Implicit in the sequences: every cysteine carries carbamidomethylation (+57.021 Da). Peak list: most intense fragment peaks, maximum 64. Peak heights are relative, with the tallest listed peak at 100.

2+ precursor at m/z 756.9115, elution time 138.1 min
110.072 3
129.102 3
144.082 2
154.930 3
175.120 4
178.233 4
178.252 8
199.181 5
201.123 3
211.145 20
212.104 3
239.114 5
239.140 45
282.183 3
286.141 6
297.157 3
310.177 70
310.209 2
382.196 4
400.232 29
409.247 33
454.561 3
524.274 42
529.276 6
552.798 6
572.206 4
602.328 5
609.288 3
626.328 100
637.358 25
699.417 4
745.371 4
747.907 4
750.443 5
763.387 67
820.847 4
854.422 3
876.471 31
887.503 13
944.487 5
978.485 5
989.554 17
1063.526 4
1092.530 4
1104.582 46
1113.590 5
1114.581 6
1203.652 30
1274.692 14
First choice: [Formyl]-PLAVDLLHPEPQR
P(correct): 0.85
Also possible: something unlisted - 0.15
Modified residues: formylation on the N-terminus
Chemical formula: C68H109N19O20
Monoisotopic mass: 1511.8096 Da
Precursor mass error: -0.8 ppm
Backbone bonds with an ion: 10 of 12
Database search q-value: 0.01
Stretches of unproven order: P1-L2, P11-Q12
Annotated peaks:
- y1 +R, 175.120
- y3 +PQ, 400.232
- y4 +E, 529.276
- y5 +P, 626.328
- y6 +H, 763.387
- y6^2, 382.196
- y7 +L, 876.471
- y8 +L, 989.554
- y9 +D, 1104.582
- y9^2, 552.798
- y10 +V, 1203.652
- y10^2, 602.328
- y11 +A, 1274.692
- b2 +[Formyl]-PL, 239.140
- b3 +A, 310.177
- b4 +V, 409.247
- b5 +D, 524.274
- b6 +L, 637.358
- b7 +L, 750.443
- b8 +H, 887.503
- b10 +PE, 1113.590
- y6-18, 745.371
- a2, 211.145
- a3, 282.183
- parent-18^2, 747.907
- int AVD, 286.141
- H immonium, 110.072

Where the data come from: organism=Caenorhabditis elegans. Sample conditions: material: whole body; genotype: wild type; treatment: Pseudomonas lurida MYb11; time: 12 h post L4 (young adult); medium: peptone-free medium plates. The digestion used trypsin. The peptide ions were fragmented by HCD; the mass spectrometer was Orbitrap Fusion Lumos.